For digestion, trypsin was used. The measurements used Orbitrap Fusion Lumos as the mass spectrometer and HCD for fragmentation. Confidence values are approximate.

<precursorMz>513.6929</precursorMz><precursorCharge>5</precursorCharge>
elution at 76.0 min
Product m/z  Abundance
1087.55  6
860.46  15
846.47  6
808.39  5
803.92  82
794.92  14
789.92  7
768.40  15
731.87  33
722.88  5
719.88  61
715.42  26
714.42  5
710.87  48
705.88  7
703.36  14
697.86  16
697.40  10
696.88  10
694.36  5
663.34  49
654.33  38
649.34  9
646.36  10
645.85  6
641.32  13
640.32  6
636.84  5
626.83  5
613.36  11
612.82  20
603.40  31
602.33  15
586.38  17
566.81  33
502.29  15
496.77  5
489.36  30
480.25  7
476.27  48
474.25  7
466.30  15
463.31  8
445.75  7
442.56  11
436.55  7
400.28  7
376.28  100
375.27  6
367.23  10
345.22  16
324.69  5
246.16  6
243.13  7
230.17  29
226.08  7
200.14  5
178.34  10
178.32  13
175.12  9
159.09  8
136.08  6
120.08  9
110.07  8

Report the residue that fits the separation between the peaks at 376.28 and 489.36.
A difference of 113.08 is observed; it matches leucine or isoleucine (L/I), residue mass 113.08.

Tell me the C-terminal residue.
Lysine (K)

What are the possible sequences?
(+229.16)-HVFWGSGSHTLPALLENLK(+229.16)
Match probability: 0.99

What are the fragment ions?
ion	m/z
immonium H	110.07
immonium F	120.08
immonium W	159.09
intact tag	230.17
int. LE	243.13
b_1	367.23
y_1	376.28
b_10^3	442.56
b_2	466.30
b_11^3	480.25
y_2	489.36
y_3-17	586.38
y_3	603.40
b_3	613.36
b_10-18^2	654.33
b_10^2	663.34
b_11-18^2	710.87
y_4-17	715.42
b_11^2	719.88
b_12^2	768.40
b_13-18^2	794.92
b_13^2	803.92
b_14^2	860.46
b_8	1087.55

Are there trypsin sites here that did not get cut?
It has none.

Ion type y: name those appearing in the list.
y1, y2 and y3.

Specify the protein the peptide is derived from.
Transferrin receptor protein 1 (TFRC, P02786), residues 699 to 717.

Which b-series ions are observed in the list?
b1, b2, b3, b8, b10, b11, b12, b13 and b14.